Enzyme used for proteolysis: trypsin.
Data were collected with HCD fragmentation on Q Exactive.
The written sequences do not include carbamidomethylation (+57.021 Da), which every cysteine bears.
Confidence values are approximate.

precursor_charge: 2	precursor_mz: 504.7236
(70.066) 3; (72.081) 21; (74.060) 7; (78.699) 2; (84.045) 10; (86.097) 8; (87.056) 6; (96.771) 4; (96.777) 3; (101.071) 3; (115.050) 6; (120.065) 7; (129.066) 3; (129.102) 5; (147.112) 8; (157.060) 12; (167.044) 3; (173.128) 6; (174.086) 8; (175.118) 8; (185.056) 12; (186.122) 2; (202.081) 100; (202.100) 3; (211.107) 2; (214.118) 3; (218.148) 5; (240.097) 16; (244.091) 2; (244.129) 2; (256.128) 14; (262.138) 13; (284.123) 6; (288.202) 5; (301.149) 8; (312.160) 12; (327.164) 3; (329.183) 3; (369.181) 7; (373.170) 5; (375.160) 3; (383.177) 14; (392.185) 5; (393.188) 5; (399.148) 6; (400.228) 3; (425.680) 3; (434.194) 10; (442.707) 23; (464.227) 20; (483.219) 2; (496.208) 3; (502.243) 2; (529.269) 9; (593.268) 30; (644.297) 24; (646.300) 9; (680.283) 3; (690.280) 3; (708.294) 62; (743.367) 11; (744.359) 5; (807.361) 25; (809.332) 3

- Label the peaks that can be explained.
  175.12 → y1 +R
393.19 → y3 +M[+15.9949]A
464.23 → y4 +A
593.27 → y5 +E
708.29 → y6 +D
807.36 → y7 +V
202.08 → b2 +SN
301.15 → b3 +V
400.23 → y4-CH4SO
529.27 → y5-CH4SO
644.30 → y6-CH4SO
690.28 → y6-H2O
743.37 → y7-CH4SO
185.06 → b2-NH3
284.12 → b3-NH3
399.15 → b4-NH3
174.09 → a2
496.21 → prec-NH3 2+
186.12 → int NV-CO
214.12 → int NV
72.08 → immonium V
84.05 → immonium E-H2O
87.06 → immonium N

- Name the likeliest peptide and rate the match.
  SNVDEAM[+15.9949]AR
Confidence in the match: 0.99